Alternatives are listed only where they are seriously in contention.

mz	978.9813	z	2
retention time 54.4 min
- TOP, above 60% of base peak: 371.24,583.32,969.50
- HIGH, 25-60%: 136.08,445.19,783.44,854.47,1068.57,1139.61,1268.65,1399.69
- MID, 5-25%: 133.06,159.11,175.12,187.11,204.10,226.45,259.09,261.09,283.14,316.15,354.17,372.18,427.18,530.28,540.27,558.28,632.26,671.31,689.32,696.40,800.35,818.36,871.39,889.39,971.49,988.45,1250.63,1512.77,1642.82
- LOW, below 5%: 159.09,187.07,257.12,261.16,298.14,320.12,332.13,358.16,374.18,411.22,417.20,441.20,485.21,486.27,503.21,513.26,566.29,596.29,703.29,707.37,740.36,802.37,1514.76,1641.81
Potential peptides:
1. SVEELMEAVDASIPDPVR (0.99)
Explained intensity: 87%; Bond coverage: 15 of 17; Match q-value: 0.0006; Neutral mass: 1955.948 Da
Assigned peaks:
159.11,a2
175.12,y1
187.07,internal DA
187.11,b2
259.09,internal EE
261.09,internal ME
298.14,b3-H2O
316.15,b3
332.13,internal MEA
354.17,internal EEL-H2O
358.16,internal VEE
371.24,y3
372.18,internal EEL
417.20,a4
427.18,b4-H2O
445.19,b4
486.27,y4
503.21,internal EELM
530.28,a5
540.27,b5-H2O
558.28,b5
566.29,y5-NH3
583.32,y5
671.31,b6-H2O
689.32,b6
696.40,y6
783.44,y7
800.35,b7-H2O
818.36,b7
854.47,y8
871.39,b8-H2O
889.39,b8
969.50,y9
988.45,b9
1068.57,y10
1139.61,y11
1250.63,y12-H2O
1268.65,y12
1399.69,y13
1512.77,y14
1641.81,y15
1642.82,y15 isotope

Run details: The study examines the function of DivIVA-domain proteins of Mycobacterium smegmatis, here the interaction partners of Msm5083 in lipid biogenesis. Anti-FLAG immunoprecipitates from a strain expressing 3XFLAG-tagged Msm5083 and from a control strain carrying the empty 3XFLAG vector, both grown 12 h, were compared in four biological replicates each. Experimental condition: organism: Mycobacterium smegmatis; material: cell lysate immunoprecipitate; treatment: anti-FLAG pull-down; time: 12 h growth. Protein digestion was performed with trypsin. Measured on orbitrap (HCD).